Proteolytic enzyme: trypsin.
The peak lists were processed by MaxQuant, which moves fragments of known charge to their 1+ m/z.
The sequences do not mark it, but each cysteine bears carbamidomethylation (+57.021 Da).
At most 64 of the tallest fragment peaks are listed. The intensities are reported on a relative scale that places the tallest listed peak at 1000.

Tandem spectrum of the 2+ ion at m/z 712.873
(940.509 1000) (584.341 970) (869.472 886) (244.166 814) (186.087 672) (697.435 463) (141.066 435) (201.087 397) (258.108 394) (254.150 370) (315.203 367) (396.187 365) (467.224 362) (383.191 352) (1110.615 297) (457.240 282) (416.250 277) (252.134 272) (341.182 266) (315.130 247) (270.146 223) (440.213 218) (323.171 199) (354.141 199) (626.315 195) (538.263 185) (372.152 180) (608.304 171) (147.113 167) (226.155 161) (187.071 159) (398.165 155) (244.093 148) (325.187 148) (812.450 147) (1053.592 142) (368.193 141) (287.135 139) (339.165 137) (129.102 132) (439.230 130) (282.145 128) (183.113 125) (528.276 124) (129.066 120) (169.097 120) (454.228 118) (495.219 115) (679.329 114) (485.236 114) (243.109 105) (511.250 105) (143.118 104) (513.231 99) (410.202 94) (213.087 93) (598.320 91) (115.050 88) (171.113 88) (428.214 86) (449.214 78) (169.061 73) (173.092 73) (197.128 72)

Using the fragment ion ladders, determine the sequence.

The neutral mass of the precursor (m/z 712.873, 2+) is 1423.731 Da.

y series, read from the C-terminus, starting from water plus a proton (19.018):
y1 147.113: +128.095 = K
y2 244.166: +97.053 = P
y3 315.203: +71.037 = A
y4 416.250: +101.047 = T
y6 584.341: +168.091 = a mass that would fit A + P
y8 812.450: +228.109 = a mass that would fit D + L/I, or E + V, or M + P
y9 869.472: +57.022 = G
y10 940.509: +71.037 = A
y11 1053.592: +113.083 = L/I
y12 1110.615: +57.023 = G
Last y ion to MH+: 314.12 = a mass that would fit Q + W

b series, reading in from the N-terminus, initial value a proton (1.007):
b ion 115.050: +114.043 = possibly N, or G + G
b ion 186.087: +71.037 = A
b ion 315.130: +129.043 = E
b ion 372.152: +57.022 = G
b ion 485.236: +113.084 = L/I

Putting the steps together: <gap 114.043>AEGLAG<gap 228.109><gap 168.091>TAPK. This is not a full sequence. L is written for L/I.

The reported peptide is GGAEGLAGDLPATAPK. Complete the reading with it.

114.043 Da is GG, whose residues add up to 114.043.
228.109 Da is DL, whose residues add up to 228.111.
168.091 Da is PA, whose residues add up to 168.090.
The peptide's calculated mass is 1423.731 Da.

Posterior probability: 99%
Fragment assignments:
115.05 b2
129.07 internal GA
129.10 y1-H2O
143.12 internal GL-CO
147.11 y1
169.06 internal EG-H2O
169.10 internal PA
171.11 internal GL
173.09 internal AT
186.09 b3
187.07 internal EG
201.09 internal AE
226.16 y2-H2O
244.09 internal AGD
244.17 y2
252.13 internal PAT-H2O
258.11 internal GAE
270.15 internal PAT
287.14 a4
315.13 b4
315.20 y3
341.18 internal PATA
354.14 b5-H2O
372.15 b5
383.19 internal GDLP
416.25 y4
457.24 a6
467.22 b6-H2O
485.24 b6
538.26 b7-H2O
584.34 y6
812.45 y8
869.47 y9
940.51 y10
1053.59 y11
1110.62 y12